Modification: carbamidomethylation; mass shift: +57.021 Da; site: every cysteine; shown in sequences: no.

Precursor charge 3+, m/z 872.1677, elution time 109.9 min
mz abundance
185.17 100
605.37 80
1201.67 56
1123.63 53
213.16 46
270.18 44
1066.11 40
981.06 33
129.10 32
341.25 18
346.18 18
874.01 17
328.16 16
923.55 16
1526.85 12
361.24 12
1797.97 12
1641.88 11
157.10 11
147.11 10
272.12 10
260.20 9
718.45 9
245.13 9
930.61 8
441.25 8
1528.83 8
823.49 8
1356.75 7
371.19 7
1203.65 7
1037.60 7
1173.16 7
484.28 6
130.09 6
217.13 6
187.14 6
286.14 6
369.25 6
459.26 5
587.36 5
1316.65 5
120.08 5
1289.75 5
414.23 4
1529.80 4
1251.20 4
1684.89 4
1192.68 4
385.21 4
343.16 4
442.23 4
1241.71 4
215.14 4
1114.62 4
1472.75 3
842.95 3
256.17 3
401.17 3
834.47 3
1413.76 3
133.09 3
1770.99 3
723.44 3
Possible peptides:
#1 LVGVN(+0.98)GLDVTSLRPFDLVIPFTIK [99%]
Modified residues: deamidation on N5 | Elemental formula: C123H200N28O34 | Theoretical neutral mass: 2613.4782 Da | Error: +1.2 ppm | Matched intensity: 89% | Protein: Filamin-A (FLNA, P21333) | Location: 1777-1800 | Neutral mass: 2613.481 Da | Order taken from the database: S11-L12, P14-D16, P20-F21
Annotated peaks: 185.17 a2; 605.37 y5; 1201.67 y22(2+); 1123.63 y20(2+); 213.16 b2; 270.18 b3; 1066.11 y19(2+); 981.06 y17(2+); 129.10 y1-H2O; 341.25 a4; 346.18 internal-PFT; 874.01 y15(2+); 328.16 internal-PFT-H2O; 923.55 y16(2+); 361.24 y3; 1797.97 b17; 157.10 internal-VG; 147.11 y1; 272.12 internal-GVN(+0.98); 260.20 y2; 718.45 y6; 245.13 internal-PF; 930.61 y8; 823.49 y14(2+); 371.19 internal-VGVN(+0.98); 1037.60 y18(2+); 1173.16 y21(2+); 484.28 b5; 130.09 y1-NH3; 217.13 internal-PF-CO; 187.14 internal-TI-CO; 286.14 internal-N(+0.98)GL; 369.25 b4; 459.26 internal-IPFT; 587.36 y5-H2O; 120.08 imm(F); 1289.75 y11; 1251.20 y23(2+); 1684.89 b16; 385.21 internal-VN(+0.98)GL; 215.14 internal-TI; 1114.62 y20-H2O(2+); 842.95 b16(2+); 256.17 internal-VGV; 401.17 internal-N(+0.98)GLD; 723.44 y12(2+)

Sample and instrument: In terms of species, the sample is from Homo sapiens. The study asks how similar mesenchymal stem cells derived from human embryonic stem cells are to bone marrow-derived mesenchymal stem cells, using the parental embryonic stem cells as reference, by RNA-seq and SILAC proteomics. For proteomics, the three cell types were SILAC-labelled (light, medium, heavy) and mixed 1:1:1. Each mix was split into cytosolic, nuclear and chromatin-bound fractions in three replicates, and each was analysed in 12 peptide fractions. Fragmentation used: HCD.